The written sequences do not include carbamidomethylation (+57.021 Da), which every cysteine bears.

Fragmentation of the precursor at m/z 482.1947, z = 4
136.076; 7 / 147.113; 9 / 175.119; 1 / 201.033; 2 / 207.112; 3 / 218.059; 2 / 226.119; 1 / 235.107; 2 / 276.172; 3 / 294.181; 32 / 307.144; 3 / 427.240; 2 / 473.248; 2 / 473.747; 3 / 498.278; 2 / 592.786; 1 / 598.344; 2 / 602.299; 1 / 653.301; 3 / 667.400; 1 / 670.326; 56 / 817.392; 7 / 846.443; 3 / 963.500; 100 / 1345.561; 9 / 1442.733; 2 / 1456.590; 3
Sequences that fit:
1. GCYAEPQGCKDHTDCK	90%
Modifications: only the fixed ones
Formula: C76H116N24O29S3
Calculated monoisotopic mass: 1924.7502 Da
Precursor error: -0.3 ppm
Explained intensity: 12%
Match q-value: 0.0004
Species: Nematostella vectensis
Measured neutral mass: 1924.750 Da
Matched peaks:
- 1345.561: y11
- 147.113: y1
- 136.076: immonium Y
- 307.144: y2
- 1456.590: y12-H2O
- 218.059: b2

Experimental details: Organism: Nematostella vectensis. Proteolysis: trypsin. Acquisition was done on Q Exactive. Multiply charged fragments may be listed at their singly charged m/z, since the data were charge-deconvoluted.